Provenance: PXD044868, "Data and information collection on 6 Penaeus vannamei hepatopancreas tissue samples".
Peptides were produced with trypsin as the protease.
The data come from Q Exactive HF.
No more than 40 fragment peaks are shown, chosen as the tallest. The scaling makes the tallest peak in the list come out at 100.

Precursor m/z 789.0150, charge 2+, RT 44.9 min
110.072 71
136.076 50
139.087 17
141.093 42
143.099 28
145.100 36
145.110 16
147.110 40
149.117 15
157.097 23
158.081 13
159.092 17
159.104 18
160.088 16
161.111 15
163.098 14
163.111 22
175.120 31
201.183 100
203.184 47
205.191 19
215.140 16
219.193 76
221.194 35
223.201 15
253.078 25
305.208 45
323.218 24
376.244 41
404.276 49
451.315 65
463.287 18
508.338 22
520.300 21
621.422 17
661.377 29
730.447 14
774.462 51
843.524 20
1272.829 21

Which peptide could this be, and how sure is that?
{"(itraq8)-ASGPILILGK(itraq8)": "very high"}

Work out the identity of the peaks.
m/z 376.244: b1
m/z 451.315: y1
m/z 463.287: b2
m/z 508.338: y2
m/z 520.300: b3
m/z 621.422: y3
m/z 730.447: b5
m/z 843.524: b6